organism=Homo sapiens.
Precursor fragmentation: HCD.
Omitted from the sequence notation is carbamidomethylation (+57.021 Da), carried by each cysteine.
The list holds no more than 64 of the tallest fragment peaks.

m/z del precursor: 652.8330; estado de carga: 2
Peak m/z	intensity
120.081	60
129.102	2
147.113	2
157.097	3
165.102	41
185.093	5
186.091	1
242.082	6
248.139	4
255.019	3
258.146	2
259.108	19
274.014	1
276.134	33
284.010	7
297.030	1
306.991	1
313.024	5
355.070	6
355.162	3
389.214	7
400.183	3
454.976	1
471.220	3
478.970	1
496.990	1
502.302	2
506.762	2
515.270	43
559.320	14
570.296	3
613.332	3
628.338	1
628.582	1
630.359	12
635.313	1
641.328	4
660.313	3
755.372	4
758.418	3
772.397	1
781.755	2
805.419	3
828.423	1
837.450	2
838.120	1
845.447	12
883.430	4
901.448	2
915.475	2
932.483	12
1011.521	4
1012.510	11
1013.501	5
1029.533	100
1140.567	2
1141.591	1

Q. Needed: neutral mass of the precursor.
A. Taking the proton mass 1.00728 off the m/z and then multiplying by 2 gives 1303.651 Da.

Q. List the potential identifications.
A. FQPSSQAGLNQK (secure)

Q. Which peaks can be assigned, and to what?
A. 147.113 [y_1], 389.214 [y_3], 502.302 [y_4], 559.320 [y_5], 630.359 [y_6], 758.418 [y_7], 845.447 [y_8], 932.483 [y_9], 1029.533 [y_10], 515.270 [y_10^2+], 276.134 [b_2], 129.102 [y_1-18], 258.146 [y_2-17], 613.332 [y_6-17], 828.423 [y_8-17], 1011.521 [y_10-18], 1012.510 [y_10-17], 506.762 [y_10-17^2+], 1140.567 [y_11-17], 570.296 [y_11-18^2+], 259.108 [b_2-17], 248.139 [a_2], 157.097 [int. PS-28], 185.093 [int. PS], 400.183 [int. QPSS], 471.220 [int. PSSQA], 120.081 [imm F]

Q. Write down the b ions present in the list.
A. b2.

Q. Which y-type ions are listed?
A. y1, y3, y4, y5, y6, y7, y8, y9 and y10.